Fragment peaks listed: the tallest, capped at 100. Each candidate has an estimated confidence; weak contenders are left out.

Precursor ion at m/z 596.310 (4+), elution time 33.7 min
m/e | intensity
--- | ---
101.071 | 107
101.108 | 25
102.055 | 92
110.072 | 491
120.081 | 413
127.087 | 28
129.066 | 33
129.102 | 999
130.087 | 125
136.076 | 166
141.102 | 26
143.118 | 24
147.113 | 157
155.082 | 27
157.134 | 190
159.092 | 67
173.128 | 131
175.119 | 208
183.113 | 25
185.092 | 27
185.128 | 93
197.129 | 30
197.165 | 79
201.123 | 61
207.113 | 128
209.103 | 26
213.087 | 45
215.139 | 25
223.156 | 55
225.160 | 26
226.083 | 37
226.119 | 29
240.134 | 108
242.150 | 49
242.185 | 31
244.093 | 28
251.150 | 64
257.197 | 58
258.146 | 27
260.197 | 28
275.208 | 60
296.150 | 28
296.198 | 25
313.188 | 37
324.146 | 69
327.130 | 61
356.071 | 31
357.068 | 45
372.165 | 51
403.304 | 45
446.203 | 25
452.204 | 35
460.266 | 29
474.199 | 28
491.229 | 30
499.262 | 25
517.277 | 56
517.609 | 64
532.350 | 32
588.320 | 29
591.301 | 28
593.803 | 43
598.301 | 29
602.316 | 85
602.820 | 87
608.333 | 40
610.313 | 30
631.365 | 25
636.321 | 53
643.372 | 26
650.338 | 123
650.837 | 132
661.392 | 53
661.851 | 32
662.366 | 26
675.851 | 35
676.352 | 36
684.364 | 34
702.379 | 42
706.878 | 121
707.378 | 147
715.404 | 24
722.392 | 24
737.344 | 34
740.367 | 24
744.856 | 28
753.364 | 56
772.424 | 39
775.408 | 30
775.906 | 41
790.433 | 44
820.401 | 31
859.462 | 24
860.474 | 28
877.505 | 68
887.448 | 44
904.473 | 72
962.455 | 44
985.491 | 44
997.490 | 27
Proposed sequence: KLALQWHPDNFQNEEEKKK
Certainty: near certain
Modifications: none | Molecular formula: C107H164N30O32 | Monoisotopic mass: 2381.2128 Da | Protein's organism: Homo sapiens | Precursor neutral mass: 2381.211 Da
Fragment annotation: 129.102: y(1)-H2O, 110.072: immonium H, 120.081: immonium F, 147.113: y(1), 130.087: y(1)-NH3, 101.071: immonium Q, 102.055: immonium E, 602.820: b(10)^2 iso1, 602.316: b(10)^2, 904.473: y(7), 877.505: b(7), 159.092: immonium W, 327.130: internal-PDN, 275.208: y(2), 257.197: y(2)-H2O, 753.364: y(12)^2, 661.392: y(5), 403.304: y(3), 790.433: y(6), 887.448: y(7)-NH3, 593.803: b(10)-NH3^2, 772.424: y(6)-H2O, 313.188: internal-ALQ, 676.352: b(11)^2 iso1, 452.204: internal-QWH, 675.851: b(11)^2, 532.350: y(4), 242.185: b(2), 744.856: y(12)-NH3^2, 474.199: internal-PDNF, 860.474: b(7)-NH3, 643.372: y(5)-H2O, 225.160: b(2)-NH3, 101.108: a(1), 296.198: b(3)-NH3

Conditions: Organism(s): Homo sapiens. Sample conditions: material: primary fibroblasts; treatment: interleukin 1-beta; extract: cytoplasmic fraction; method: Q Exactive, data-dependent, label-free. The digest was prepared with trypsin. Precursors were fragmented using HCD.